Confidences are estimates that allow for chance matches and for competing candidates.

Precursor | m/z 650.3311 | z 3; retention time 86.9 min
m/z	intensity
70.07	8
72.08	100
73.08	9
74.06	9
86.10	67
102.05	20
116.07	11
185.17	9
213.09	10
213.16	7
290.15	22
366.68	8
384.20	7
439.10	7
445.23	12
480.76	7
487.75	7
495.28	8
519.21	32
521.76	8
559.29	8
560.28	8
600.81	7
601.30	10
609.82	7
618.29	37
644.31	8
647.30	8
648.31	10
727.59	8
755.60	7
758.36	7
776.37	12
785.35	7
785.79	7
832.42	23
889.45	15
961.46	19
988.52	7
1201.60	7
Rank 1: VFHYTQLVETLVNDDR - 99%
Theoretical neutral mass: 1947.9690 Da | Bond coverage: 10 of 15 | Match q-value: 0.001 | From protein: 4Fe-4S dicluster domain-containing protein (hdrD, I3R150) | Residues: 542-557 | Organism: Haloferax mediterranei | Observed mass: 1947.971 Da | Order taken from the database: V1-H3, Y4-T5, N13-D14, D15-R16
Peak assignments: 72.08: immonium V, 74.06: immonium T, 86.10: immonium L/I, 102.05: immonium E, 213.16: int(LV), 290.15: y2+, 384.20: b3+, 445.23: b7++, 519.21: y4+, 521.76: y9-H2O++, 559.29: b9++, 600.81: b10-H2O++, 601.30: b10-NH3++, 609.82: b10++, 618.29: y5+, 648.31: b5+, 758.36: b6-H2O+, 776.37: b6+, 832.42: y7+, 889.45: b7+, 961.46: y8+, 988.52: b8+, 1201.60: b10-NH3+

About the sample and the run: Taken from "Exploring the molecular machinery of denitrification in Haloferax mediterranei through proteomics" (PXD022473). Material from Haloferax mediterranei ATCC 33500 was analysed. The sample: strain: R-4 (ATCC 33500); material: membrane fraction (detergent micelles); genotype: wild type; treatment: anaerobic with 50 mM nitrate (denitrifying); time: 6 days anaerobic incubation; medium: 20% salt water with 0.5% yeast extract; extract: Triton X-100 solubilised membrane proteins; method: reversed-phase peptide LC, positive ESI QTOF, Auto MS/MS. The protease here was trypsin. Fragment ions were generated by CID.